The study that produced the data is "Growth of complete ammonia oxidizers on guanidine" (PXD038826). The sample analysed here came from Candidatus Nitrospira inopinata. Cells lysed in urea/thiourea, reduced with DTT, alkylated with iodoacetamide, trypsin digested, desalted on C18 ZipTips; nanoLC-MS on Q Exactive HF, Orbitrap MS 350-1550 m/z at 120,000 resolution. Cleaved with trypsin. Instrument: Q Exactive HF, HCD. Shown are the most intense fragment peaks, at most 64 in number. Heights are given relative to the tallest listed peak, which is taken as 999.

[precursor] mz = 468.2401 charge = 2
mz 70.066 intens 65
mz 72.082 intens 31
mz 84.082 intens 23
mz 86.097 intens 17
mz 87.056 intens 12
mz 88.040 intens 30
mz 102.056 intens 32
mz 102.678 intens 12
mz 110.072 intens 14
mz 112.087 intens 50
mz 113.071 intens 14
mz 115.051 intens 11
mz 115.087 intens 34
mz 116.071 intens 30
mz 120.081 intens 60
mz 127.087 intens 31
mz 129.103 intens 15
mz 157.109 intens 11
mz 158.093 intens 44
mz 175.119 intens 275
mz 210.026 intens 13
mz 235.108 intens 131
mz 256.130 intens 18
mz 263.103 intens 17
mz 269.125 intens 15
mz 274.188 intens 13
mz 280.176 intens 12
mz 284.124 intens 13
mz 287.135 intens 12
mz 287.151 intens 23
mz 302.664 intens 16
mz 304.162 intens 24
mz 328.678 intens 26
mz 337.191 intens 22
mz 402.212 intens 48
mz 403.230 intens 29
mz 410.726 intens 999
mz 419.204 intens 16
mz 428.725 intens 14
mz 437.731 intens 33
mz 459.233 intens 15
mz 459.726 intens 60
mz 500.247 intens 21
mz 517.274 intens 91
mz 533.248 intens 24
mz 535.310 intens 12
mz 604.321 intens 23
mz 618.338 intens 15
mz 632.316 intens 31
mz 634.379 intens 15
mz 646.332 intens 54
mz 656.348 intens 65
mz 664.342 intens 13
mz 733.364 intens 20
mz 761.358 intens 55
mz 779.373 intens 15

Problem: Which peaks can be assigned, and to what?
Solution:
  175.119 y1+
  304.162 y2+
  403.230 y3+
  517.274 y4+
  337.191 y5++
  410.726 y6++
  263.103 b2+
  419.204 b3+
  533.248 b4+
  632.316 b5+
  761.358 b6+
  157.109 y1-H2O+
  158.093 y1-NH3+
  287.135 y2-NH3+
  500.247 y4-NH3+
  656.348 y5-NH3+
  328.678 y5-NH3++
  402.212 y6-NH3++
  88.040 a1+
  235.108 a2+
  604.321 a5+
  733.364 a6+
  459.233 precursor-H2O++
  459.726 precursor-NH3++
  72.082 imm(V)
  87.056 imm(N)
  102.056 imm(E)
  112.087 imm(R-NH3)
  120.081 imm(F)

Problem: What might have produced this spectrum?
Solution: DFRNVER
Estimated probability: 99%

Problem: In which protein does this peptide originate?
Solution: Putative Cytochrome c (NITINOP_1588, A0A0S4KQ50), residues 91 to 97.

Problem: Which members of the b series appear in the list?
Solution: b2, b3, b4, b5 and b6.

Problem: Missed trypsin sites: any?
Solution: 1 left uncut: after R3.

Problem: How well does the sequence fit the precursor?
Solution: The m/z calculates to 468.2383, so the error is +3.8 ppm.